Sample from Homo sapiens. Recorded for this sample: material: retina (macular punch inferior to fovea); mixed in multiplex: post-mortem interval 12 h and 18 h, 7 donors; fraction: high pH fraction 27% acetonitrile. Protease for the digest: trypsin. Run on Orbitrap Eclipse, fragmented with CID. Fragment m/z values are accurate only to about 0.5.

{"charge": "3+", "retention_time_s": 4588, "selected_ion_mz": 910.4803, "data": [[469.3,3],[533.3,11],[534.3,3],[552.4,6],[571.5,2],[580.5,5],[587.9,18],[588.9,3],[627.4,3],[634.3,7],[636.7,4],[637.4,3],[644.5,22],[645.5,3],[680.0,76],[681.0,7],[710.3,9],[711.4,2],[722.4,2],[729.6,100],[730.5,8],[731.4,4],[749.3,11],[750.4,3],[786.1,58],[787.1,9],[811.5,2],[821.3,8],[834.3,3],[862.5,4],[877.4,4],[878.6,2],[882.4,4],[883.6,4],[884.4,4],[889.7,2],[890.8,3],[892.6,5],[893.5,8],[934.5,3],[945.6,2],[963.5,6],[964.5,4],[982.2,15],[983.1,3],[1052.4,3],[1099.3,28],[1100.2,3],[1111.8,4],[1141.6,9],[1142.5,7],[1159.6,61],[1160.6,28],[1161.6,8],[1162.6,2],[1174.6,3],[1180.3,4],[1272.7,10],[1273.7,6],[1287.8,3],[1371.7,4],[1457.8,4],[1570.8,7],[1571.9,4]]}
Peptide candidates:
  (tmtpro)-NSGM(ox)PPGAAAIAVLPVTLDTPM(ox)NR, probability 0.90
Mods: a TMTpro tag on the N-terminus, oxidation on M4 and oxidation on M22
Formula: C111[13C]7H198N30[15N]2O37S2
Calculated monoisotopic mass: 2728.4213 Da
Precursor error: -0.8 ppm
Backbone bonds with an ion: 11 of 23
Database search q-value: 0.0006
Protein's organism: Homo sapiens
Residues the ladder does not order: N1-M4, P5-A10, P15-V16, P21-R24
Marked peaks:
| m/z | ion |
|---|---|
| 729.6 | b13++ |
| 680.0 | b12++ |
| 1159.6 | y10+ |
| 786.1 | b14++ |
| 1160.6 | y10+ isotope |
| 1099.3 | b20++ |
| 644.5 | b11++ |
| 587.9 | b10++ |
| 982.2 | b18-H2O++ |
| 533.3 | y4+ |
| 749.3 | y6+ |
| 1272.7 | y11+ |
| 1141.6 | y10-H2O+ |
| 710.3 | b4+ |
| 1570.8 | b14+ |
| 634.3 | y5+ |
| 1273.7 | y11+ isotope |
| 963.5 | y8+ |
| 1371.7 | y12+ |
| 1457.8 | b13+ |
| 862.5 | y7+ |
| 1571.9 | b14+ isotope |
| 964.5 | y8+ isotope |
| 534.3 | y4+ isotope |
| 750.4 | y6+ isotope |
| 1174.6 | b10+ |
| 1287.8 | b11+ |
| 711.4 | b4+ isotope |